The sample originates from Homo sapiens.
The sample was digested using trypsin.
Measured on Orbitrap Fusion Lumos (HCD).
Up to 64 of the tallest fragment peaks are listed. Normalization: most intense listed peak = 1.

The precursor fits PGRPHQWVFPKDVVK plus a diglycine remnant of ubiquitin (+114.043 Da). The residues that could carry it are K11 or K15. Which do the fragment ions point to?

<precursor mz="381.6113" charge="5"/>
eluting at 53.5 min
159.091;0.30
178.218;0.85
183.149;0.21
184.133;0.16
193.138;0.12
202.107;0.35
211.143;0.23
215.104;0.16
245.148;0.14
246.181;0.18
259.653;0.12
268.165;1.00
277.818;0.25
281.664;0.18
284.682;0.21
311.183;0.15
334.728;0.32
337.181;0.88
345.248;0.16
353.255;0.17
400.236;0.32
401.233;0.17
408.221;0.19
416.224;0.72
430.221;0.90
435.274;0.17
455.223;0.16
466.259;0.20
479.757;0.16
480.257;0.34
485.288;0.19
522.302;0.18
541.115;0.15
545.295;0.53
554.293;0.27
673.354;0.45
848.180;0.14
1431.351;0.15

Putting the modification on K11 matches y2 at 246.181 and y3 at 345.248; putting it on K15 does not. The site of modification is K11; the peptide is PGRPHQWVFPK[GG]DVVK.

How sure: very high, 99%
Fragment matches:
Imm-W: 159.091
y2: 246.181
b3: 311.183
b6^2+: 337.181
y3: 345.248
y6^2+: 400.236
b7^2+: 430.221
internal-PK[GG]D: 455.223
b8^2+: 479.757
b5: 545.295
internal-PK[GG]DV: 554.293
b6: 673.354